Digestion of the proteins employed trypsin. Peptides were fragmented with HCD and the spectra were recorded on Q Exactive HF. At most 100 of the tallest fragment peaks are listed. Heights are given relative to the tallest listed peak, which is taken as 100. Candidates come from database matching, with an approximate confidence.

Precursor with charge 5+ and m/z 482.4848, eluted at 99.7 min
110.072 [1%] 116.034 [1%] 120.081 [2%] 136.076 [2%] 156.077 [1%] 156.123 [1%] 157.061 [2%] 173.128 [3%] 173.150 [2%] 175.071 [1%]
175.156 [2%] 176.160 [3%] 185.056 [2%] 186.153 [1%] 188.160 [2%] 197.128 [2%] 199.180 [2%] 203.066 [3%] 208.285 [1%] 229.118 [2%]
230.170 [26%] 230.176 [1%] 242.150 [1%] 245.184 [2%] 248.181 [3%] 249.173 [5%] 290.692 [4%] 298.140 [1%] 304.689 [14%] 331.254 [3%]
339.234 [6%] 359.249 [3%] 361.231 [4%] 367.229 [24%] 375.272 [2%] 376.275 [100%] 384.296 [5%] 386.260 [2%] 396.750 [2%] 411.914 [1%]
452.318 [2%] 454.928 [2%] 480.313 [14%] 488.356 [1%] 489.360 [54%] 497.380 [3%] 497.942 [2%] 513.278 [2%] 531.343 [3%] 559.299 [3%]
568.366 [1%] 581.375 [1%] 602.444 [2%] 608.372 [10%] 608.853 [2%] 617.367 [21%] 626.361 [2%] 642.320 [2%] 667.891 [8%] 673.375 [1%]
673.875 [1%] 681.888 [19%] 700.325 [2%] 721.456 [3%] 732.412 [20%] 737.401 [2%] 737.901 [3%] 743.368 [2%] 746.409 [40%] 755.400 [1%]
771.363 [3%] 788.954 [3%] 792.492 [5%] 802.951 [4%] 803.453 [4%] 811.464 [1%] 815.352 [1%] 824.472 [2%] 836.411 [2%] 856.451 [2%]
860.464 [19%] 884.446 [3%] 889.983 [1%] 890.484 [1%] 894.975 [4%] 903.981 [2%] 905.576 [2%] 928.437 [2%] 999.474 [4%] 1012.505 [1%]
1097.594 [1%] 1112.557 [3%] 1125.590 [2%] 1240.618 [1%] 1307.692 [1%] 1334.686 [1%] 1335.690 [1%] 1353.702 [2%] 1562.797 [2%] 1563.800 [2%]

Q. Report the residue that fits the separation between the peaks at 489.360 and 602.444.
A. Spacing 113.084 -> leucine or isoleucine (L/I), residue mass 113.084.

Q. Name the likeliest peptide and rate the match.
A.
- (tmt)-HLQLAIRGDEELDSLIK(tmt), 99%

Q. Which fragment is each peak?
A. 376.28 y1; 489.36 y2; 245.18 y2++; 602.44 y3; 367.23 b1; 480.31 b2; 608.37 b3; 304.69 b3++; 721.46 b4; 361.23 b4++; 792.49 b5; 396.75 b5++; 905.58 b6; 531.34 b7++; 617.37 b9++; 411.91 b9+++; 681.89 b10++; 454.93 b10+++; 746.41 b11++; 497.94 b11+++; 802.95 b12++; 860.46 b13++; 903.98 b14++; 359.25 y1-NH3; 608.85 b9-NH3++; 673.38 b10-NH3++; 737.40 b11-H2O++; 737.90 b11-NH3++; 894.98 b14-H2O++; 339.23 a1; 452.32 a2; 175.07 internal DS-CO; 185.06 internal DS-H2O; 203.07 internal DS; 229.12 internal LD; 242.15 internal LQ; 110.07 imm. H; 230.17 intact tag; 673.88 b10-NH3++ iso1; 803.45 b12++ iso1

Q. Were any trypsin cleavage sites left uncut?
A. The sequence shows 1: after R7.

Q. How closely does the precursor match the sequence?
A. m/z (calc) = 482.4841; error = +1.5 ppm.

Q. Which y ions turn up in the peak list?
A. y1, y2 and y3.